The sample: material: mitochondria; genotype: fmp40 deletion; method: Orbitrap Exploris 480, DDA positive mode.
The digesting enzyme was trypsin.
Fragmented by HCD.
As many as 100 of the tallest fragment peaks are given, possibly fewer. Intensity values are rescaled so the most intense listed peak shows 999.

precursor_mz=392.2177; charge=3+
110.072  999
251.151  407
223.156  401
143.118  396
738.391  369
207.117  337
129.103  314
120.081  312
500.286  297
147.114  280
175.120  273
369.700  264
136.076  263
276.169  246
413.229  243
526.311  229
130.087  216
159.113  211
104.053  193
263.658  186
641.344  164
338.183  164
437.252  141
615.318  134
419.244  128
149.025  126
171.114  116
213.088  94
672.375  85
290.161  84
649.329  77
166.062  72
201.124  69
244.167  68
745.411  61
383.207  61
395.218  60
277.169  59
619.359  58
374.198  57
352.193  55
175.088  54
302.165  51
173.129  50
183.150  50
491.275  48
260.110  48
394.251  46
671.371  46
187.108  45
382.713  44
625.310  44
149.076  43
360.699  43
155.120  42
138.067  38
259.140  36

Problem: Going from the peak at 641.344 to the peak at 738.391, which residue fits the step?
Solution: Between the peaks lies a gap of 97.047, matching proline (P), for which the residue mass is 97.053.

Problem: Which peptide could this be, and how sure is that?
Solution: HISVPDLHTR
Certainty: high
Other contenders: none close

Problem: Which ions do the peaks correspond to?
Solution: y1 (175.120) | y2 (276.169) | y3 (413.229) | y3(2+) (207.117) | y4 (526.311) | y4(2+) (263.658) | y5 (641.344) | y6 (738.391) | y6(2+) (369.700) | b2 (251.151) | b3 (338.183) | b4 (437.252) | b6 (649.329) | y2-17 (259.140) | y3-18 (395.218) | y6-18(2+) (360.699) | b4-18 (419.244) | a2 (223.156) | int. SV-28 (159.113) | int. IS-28 (173.129) | int. SV (187.108) | int. IS (201.124) | int. PD (213.088) | immonium H (110.072)

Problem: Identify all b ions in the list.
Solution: b2, b3, b4 and b6.

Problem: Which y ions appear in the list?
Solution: y1, y2, y3, y4, y5 and y6.